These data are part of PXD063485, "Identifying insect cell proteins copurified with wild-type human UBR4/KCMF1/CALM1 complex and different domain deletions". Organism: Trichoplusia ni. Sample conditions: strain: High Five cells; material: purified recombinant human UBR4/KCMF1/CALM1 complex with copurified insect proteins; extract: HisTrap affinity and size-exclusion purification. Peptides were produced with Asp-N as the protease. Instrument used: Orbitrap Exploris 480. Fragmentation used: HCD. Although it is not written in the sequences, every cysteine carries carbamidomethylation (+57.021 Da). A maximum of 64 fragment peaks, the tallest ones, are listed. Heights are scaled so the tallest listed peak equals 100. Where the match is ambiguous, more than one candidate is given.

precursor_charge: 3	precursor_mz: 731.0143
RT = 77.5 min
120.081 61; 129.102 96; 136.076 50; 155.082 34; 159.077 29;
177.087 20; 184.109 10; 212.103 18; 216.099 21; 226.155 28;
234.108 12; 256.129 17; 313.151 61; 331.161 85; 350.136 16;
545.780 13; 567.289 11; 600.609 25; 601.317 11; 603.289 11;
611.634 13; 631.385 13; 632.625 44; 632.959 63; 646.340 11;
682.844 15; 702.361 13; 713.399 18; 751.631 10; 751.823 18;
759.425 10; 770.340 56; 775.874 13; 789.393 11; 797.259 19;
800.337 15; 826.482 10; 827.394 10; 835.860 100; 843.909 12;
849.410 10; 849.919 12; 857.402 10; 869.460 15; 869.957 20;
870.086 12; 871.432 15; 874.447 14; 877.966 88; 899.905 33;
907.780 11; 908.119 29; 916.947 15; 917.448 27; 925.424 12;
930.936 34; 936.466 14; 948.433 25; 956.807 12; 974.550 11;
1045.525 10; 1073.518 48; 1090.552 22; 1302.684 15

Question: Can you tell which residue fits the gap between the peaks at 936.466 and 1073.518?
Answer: The distance between the peaks is 137.052, which fits the residue mass of histidine (H), 137.059.

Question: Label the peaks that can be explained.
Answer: y2 177.087; y3 234.108; y4 331.161; y7 770.340; b5 603.289; b6 702.361; b7 789.393; b8 936.466; b9 1073.518; b10 2+ 601.317; b11 2+ 682.844; b13 2+ 775.874; b14 2+ 857.402; b15 2+ 930.936; y2-H2O 159.077; y3-H2O 216.099; y4-H2O 313.151; a9 1045.525; internal PGT 256.129; internal YGE 350.136; F immonium 120.081; Y immonium 136.076

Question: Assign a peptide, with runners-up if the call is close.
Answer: DRVMTVSFHKYGEYFPGTG
Chance of being right: 99%

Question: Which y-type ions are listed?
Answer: y2, y3, y4 and y7.

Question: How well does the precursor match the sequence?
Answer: The error is +0.3 ppm relative to the theoretical m/z of 731.0141.

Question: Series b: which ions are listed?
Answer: b5, b6, b7, b8, b9, b10, b11, b13, b14 and b15.

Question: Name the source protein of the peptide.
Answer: Histone deacetylase (LOC113496752, A0A7E5VU84), residues 192 to 210; number of other genes with the same peptide: 1.